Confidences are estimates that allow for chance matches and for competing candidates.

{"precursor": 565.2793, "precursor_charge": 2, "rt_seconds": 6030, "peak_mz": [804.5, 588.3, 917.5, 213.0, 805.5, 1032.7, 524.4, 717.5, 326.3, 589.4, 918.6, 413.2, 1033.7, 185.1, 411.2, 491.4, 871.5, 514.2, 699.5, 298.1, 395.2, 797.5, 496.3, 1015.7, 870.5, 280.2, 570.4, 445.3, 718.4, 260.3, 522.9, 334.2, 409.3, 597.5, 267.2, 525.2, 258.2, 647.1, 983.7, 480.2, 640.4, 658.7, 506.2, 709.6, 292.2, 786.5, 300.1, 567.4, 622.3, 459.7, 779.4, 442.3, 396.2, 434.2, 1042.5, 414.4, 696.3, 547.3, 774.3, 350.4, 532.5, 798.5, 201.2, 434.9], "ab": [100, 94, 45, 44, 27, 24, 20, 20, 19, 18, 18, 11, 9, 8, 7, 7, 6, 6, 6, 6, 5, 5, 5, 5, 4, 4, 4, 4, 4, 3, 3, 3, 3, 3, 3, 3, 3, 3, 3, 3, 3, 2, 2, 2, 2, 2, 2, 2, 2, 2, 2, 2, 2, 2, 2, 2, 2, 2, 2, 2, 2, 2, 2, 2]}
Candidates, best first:
* PDISEPGTWK, probability 99%
PTMs: none
Error: -1.0 ppm
Matched intensity: 82%
Bond coverage: 7 of 9
Measured neutral mass: 1128.544 Da
Termini: one end was not made by the enzyme
Order taken from the database: G7-T8, W9-K10
Peak identities: 491.4 (y4), 588.3 (y5), 717.5 (y6), 804.5 (y7), 917.5 (y8), 1032.7 (y9), 213.0 (b2), 326.3 (b3), 413.2 (b4), 797.5 (b8), 570.4 (y5-H2O), 699.5 (y6-H2O), 786.5 (y7-H2O), 1015.7 (y9-NH3), 395.2 (b4-H2O), 524.4 (b5-H2O), 185.1 (a2), 396.2 (b4-H2O M+1), 414.4 (b4 M+1), 525.2 (b5-H2O M+1), 589.4 (y5 M+1), 718.4 (y6 M+1), 798.5 (b8 M+1), 805.5 (y7 M+1), 918.6 (y8 M+1), 1033.7 (y9 M+1)

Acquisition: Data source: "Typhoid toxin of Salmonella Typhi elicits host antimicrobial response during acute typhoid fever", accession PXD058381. The sample material stems from Homo sapiens. Plasma proteomics of human participants challenged with wild-type toxigenic or toxin-negative Salmonella Typhi, compared with uninfected baseline samples. The study asks which host proteins are released in response to typhoid toxin during bacteraemia. Conditions of this sample: material: blood plasma, immunodepleted of 14 abundant proteins. Enzyme: trypsin. For these measurements the instrument was LTQ Orbitrap Elite and fragmentation was done by CID. MS2 resolution: low (0.5 m/z tolerance).